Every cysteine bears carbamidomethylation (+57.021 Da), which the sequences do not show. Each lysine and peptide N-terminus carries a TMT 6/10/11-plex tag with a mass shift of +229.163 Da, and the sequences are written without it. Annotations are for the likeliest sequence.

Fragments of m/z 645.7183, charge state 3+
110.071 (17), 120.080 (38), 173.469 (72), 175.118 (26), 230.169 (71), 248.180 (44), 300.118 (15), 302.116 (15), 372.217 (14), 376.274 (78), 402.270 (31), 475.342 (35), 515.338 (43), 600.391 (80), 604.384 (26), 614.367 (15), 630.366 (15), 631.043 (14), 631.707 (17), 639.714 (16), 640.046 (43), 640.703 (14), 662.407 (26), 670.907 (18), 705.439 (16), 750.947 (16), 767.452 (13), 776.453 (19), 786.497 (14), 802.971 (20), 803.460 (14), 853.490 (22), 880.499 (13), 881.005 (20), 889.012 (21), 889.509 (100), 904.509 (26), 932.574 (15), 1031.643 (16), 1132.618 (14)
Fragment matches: 175.118 (y1), 402.270 (y5++), 932.574 (y6), 1031.643 (y7), 767.452 (y11++), 802.971 (y12++), 515.338 (b3), 662.407 (b4), 776.453 (b5), 904.509 (b6), 1132.618 (b8), 786.497 (y5-NH3), 639.714 (p-H2O+++), 640.046 (p-NH3+++), 120.080 (Imm-F), 230.169 (cleaved tag)
Candidate: TAIFNQVEASLKR 0.99
PTMs: only the fixed ones; Mass error: -1.2 ppm; Share of listed intensity explained: 38%; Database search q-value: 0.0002; Protein: Putative aryl-alcohol protein (CTHT_0046570, G0S9N9); Protein positions: 139-151; Order not fixed by the main ion series: A9-K12

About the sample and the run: The sample was taken from Thermochaetoides thermophila. Sample conditions: strain: CGMCC 3.17990; material: mycelium; medium: CCM medium; time: 3 days growth; temperature: 30, 50 and 55 °C mixed in one TMT set; fraction: 10. Digestion: trypsin. The measurements used Q Exactive Plus as the mass spectrometer and HCD for fragmentation.